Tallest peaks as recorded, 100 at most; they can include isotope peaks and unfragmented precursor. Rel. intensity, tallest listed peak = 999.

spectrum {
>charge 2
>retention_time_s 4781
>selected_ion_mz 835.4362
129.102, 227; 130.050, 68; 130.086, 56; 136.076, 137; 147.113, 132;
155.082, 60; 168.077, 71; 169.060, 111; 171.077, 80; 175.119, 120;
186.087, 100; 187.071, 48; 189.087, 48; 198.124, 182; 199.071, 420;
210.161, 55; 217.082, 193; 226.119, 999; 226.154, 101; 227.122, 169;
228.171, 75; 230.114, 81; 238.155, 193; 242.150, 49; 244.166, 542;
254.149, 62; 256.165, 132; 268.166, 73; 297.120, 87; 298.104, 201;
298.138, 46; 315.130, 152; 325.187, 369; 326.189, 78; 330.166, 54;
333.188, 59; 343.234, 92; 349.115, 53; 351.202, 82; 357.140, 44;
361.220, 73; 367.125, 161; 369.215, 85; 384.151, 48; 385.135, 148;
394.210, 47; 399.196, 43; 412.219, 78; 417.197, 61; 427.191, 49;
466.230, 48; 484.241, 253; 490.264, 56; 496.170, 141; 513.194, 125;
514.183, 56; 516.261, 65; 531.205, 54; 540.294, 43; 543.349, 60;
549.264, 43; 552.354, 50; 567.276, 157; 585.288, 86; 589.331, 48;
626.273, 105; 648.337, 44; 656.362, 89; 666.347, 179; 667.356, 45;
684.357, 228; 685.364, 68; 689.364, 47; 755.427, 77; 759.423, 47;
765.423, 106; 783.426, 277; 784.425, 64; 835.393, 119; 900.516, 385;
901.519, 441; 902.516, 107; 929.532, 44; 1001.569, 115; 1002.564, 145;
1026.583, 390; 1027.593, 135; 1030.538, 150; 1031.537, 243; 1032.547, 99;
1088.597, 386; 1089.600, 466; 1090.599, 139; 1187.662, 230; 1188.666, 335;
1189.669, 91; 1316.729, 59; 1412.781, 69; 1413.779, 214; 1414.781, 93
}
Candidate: QGESELPGLTDTVVPK [0.99]
PTMs: none
Formula: C72H120N18O27
Theoretical neutral mass: 1668.8570 Da
Error: +0.5 ppm
Explained intensity: 27%
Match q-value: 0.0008
Protein match: 40S ribosomal protein S6 (KXV57_006734, A0A229WNM5)
Neutral mass: 1668.858 Da
Residues whose order the peaks leave open: Q1-G2, S4-E5, G8-L9, T10-D11, T12-V13
Labelled peaks: 129.102: y1-H2O | 130.086: y1-NH3 | 147.113: y1 | 168.077: b2-H2O | 169.060: b2-NH3 | 186.087: b2 | 226.154: y2-H2O | 244.166: y2 | 268.166: int LPG | 297.120: b3-H2O | 298.104: b3-NH3 | 315.130: b3 | 330.166: int SEL | 343.234: y3 | 369.215: int PGLT | 384.151: b4-H2O | 385.135: b4-NH3 | 417.197: int TDTV | 484.241: int PGLTD | 513.194: b5-H2O | 514.183: b5-NH3 | 531.205: b5 | 543.349: y5 | 585.288: int PGLTDT | 626.273: b6-H2O | 759.423: y7 | 929.532: y9 | 1026.583: y10 | 1027.593: y10+i

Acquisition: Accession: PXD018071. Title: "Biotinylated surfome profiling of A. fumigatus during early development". Source organism: Aspergillus fumigatus CEA10. The sample: strain: CEA10; extract: SDS buffer extract. The proteins had been digested by trypsin. Acquisition instrument: Q Exactive HF.